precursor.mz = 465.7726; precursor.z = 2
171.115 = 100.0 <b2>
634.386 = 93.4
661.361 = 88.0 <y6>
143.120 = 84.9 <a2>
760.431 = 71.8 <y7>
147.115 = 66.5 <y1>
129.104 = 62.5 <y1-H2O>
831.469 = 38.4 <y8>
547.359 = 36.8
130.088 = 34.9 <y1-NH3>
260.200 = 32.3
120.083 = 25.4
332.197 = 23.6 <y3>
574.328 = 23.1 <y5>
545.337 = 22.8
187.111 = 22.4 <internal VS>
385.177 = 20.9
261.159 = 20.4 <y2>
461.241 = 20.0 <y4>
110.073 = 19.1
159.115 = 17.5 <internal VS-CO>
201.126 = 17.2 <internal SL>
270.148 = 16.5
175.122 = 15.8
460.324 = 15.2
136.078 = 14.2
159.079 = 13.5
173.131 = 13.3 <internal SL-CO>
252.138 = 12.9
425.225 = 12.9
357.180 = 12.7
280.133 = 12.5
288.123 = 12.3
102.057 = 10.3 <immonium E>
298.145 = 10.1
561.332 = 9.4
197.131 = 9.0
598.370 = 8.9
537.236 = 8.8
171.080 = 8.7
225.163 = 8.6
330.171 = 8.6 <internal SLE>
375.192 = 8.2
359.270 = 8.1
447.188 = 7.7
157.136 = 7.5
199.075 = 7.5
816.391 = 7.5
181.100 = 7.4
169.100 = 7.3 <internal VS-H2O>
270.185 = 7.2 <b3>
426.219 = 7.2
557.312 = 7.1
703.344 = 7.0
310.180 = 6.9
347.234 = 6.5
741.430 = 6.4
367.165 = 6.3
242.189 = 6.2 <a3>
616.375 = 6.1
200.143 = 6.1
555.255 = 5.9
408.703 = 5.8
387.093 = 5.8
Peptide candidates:
- VAVSLEANK [almost certain]
PTMs: none | Calculated mass: 929.5182 Da | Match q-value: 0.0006 | Protein match: Type III restriction-modification system DNA endonuclease res (hsdR, A0A1Z5AXF8) | Location: 202-210 | Taxon: Carnobacterium maltaromaticum | Order taken from the database: none

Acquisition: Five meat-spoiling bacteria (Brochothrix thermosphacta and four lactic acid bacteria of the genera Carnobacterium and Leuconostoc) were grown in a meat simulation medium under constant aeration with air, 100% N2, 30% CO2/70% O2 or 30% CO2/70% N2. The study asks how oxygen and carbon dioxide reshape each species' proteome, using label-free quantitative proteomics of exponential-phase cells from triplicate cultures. Conditions of this sample: material: bacterial cells; medium: meat simulation medium; time: exponential growth phase. Proteolysis: trypsin. Instrument and fragmentation method: Q Exactive HF-X, HCD.